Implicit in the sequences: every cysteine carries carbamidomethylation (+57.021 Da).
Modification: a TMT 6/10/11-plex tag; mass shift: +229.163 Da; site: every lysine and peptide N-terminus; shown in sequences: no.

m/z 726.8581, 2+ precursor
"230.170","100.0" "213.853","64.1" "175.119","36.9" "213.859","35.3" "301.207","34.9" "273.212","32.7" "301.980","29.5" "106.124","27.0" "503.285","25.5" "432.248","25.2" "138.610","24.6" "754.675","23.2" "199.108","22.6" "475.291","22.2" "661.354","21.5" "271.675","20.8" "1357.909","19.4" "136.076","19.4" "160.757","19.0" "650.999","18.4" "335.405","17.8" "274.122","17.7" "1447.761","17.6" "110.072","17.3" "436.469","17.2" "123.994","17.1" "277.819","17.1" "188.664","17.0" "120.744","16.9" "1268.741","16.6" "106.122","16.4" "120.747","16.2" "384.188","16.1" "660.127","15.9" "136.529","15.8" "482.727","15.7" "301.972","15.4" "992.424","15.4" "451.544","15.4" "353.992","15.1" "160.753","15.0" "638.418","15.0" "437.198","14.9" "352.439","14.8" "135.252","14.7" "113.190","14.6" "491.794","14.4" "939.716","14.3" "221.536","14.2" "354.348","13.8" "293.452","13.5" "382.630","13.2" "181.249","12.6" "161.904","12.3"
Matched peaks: 175.119 -> y_1 +R, 301.207 -> b_1 +A, 432.248 -> b_2 +M, 503.285 -> b_3 +A, 661.354 -> b_5 +AS, 384.188 -> y_3-NH3, 273.212 -> a_1, 475.291 -> a_3, 274.122 -> int(MAA), 136.076 -> immonium Y, 230.170 -> whole tag
Interpretation: AMAASYNNPER 0.98
Mods: only the fixed ones | Intensity explained: 31% | Bond coverage: 5 of 10 | Source protein: UV excision repair protein RAD23 (Rad23, Q9XZE0) | Location: 179-189 | Organism: Drosophila melanogaster | Observed mass: 1451.702 Da

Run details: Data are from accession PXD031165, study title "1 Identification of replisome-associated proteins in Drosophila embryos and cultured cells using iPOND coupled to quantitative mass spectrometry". This sample is of Drosophila melanogaster origin. iPOND (isolation of proteins on nascent DNA) coupled to TMT quantitative proteomics was used to identify replication fork-associated proteins in post-MZT Drosophila embryos and cultured S2 cells. EdU pulse-labelled samples were compared with thymidine chase controls across biological replicates multiplexed in one TMT experiment per system. Sample details: material: whole embryos; time: 3-5 h after egg laying (post-MZT); extract: iPOND streptavidin pull-down of EdU-labelled nascent chromatin; multiplexed conditions: EdU pulse and thymidine chase replicates. The protein sample was treated with trypsin for digestion. Dissociation method: HCD.